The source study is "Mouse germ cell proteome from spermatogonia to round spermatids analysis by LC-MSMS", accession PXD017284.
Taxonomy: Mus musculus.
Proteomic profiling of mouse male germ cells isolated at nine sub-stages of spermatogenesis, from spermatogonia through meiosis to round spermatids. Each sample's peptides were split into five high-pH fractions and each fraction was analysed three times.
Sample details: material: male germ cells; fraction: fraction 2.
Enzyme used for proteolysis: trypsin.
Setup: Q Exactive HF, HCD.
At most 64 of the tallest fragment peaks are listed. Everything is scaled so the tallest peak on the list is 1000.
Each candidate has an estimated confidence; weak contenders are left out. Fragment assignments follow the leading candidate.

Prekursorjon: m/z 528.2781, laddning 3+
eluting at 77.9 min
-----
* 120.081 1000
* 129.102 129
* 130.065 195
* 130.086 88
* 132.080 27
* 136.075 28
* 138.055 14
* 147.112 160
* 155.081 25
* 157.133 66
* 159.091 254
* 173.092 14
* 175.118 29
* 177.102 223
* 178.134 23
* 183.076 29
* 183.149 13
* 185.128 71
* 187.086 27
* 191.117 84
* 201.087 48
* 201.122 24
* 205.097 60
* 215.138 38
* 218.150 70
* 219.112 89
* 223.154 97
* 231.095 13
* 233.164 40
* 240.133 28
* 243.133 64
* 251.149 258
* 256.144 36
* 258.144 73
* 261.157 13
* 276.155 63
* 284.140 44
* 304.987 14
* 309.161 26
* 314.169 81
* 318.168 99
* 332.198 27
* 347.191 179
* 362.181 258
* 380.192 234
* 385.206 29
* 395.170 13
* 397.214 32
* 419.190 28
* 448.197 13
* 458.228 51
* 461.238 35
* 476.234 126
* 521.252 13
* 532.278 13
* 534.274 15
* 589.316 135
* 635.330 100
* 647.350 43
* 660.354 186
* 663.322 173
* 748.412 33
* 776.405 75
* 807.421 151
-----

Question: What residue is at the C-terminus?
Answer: That is lysine (K).

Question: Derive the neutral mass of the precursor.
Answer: Subtract 1.00728 from the m/z and multiply the result by 3: 1581.812 Da.

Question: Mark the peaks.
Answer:
147.112,y1
276.155,y2
347.191,y3
476.234,y4
589.316,y5
660.354,y6
807.421,y7
251.149,b2
380.192,b3
663.322,b5
776.405,b6
129.102,y1-H2O
130.086,y1-NH3
258.144,y2-H2O
458.228,y4-H2O
362.181,b3-H2O
223.154,a2
635.330,a5
748.412,a6
157.133,int(AI-CO)
173.092,int(EA-CO)
183.076,int(EA-H2O)
185.128,int(AI)
191.117,int(FA-CO)
201.087,int(EA)
215.138,int(LE-CO)
219.112,int(FA)
233.164,int(LF-CO)
243.133,int(LE)
256.144,int(PW-CO)
261.157,int(LF)
284.140,int(PW)
314.169,int(AIE)
332.198,int(LFA)
385.206,int(AIEA)
461.238,int(FAIE)
120.081,F immonium
159.091,W immonium

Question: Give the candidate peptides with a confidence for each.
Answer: HLEPWLFAIEAEK, probability 99%

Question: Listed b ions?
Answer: b2, b3, b5 and b6.

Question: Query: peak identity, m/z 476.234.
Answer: The m/z 476.234 peak is y4, meaning the last 4 residues (EAEK), charge 1+.

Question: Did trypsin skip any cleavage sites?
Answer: Missed cleavages: none.